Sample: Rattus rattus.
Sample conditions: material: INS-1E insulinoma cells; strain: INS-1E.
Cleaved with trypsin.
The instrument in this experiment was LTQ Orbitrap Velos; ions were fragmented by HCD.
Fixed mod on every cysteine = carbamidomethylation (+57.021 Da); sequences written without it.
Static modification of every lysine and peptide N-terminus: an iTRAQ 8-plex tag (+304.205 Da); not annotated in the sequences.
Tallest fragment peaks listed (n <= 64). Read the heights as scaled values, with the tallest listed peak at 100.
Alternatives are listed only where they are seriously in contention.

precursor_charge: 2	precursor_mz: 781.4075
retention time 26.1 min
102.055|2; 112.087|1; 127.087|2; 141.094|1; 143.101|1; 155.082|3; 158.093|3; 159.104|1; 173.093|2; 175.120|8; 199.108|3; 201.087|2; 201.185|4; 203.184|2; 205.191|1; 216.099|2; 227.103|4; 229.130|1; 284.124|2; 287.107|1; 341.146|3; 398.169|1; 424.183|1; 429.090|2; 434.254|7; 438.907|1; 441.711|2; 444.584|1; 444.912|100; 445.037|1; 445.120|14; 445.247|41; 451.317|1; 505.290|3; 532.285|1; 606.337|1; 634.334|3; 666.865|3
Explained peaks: 175.120 is y1 +R | 532.285 is y5 | 434.254 is b1 +E | 505.290 is b2 +A | 634.334 is b3 +E | 158.093 is y1-NH3 | 229.130 is y2-NH3 | 606.337 is a3 | 102.055 is E immonium | 112.087 is R-NH3 immonium
Matches:
- EAELGPENTAAR (confidence 90%)
Chemical formula: C58[13C]7H108N19[15N]O24; Calculated monoisotopic mass: 1560.8051 Da; Intensity explained: 13%; Backbone bonds with an ion: 5 of 11; Order not fixed by the main ion series: L4-E7, N8-A11